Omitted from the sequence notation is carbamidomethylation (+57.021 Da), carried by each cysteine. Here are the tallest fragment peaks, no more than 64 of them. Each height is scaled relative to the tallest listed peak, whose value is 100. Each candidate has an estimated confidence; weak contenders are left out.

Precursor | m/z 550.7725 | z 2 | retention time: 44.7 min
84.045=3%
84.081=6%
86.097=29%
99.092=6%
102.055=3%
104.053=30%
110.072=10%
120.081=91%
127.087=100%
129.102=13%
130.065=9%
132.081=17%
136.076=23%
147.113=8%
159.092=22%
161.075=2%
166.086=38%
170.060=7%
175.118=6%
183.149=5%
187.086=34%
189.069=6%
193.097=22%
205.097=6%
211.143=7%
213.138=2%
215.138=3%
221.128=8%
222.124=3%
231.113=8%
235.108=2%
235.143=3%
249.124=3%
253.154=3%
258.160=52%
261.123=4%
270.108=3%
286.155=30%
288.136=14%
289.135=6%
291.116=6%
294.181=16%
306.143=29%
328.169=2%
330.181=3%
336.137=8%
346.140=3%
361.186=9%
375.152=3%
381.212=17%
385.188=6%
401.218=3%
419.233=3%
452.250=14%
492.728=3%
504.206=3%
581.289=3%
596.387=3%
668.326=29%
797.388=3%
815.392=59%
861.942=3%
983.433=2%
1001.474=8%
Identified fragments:
120.081  imm F
815.392  y7+
258.160  a2+
286.155  b2+
306.143  int. ASF
668.326  y6+
159.092  imm W
381.212  y3+
294.181  y2+
288.136  int. ASF-H2O
452.250  y4+
129.102  y1-H2O+
1001.474  y8+
147.113  y1+
84.081  imm K-NH3
797.388  y7-H2O+
102.055  imm E
492.728  y8-NH3++
581.289  y5+
375.152  int. SEAS
84.045  imm E-H2O
235.108  int. FS
Putative IDs:
  VWFSEASFK, 99%
Formula: C54H73N11O14
Calculated mass: 1099.5338 Da
Intensity explained: 49%
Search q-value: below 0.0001
From protein: Carboxy-terminal processing protease (CCNA_03548, A0A0H3CF90)
Location: 376-384
Species: Caulobacter vibrioides
Precursor neutral mass: 1099.530 Da
Residues the ladder does not order: none

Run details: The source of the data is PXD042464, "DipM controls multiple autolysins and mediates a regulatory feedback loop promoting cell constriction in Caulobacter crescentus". The origin of the sample is Caulobacter vibrioides. Recorded for this sample: strain: NA1000 derivative; material: cells; extract: anti-FLAG co-immunoprecipitation after formaldehyde crosslinking. Proteolysis was carried out with trypsin. The fragmentation method was HCD, and the measurements were made on Q Exactive Plus.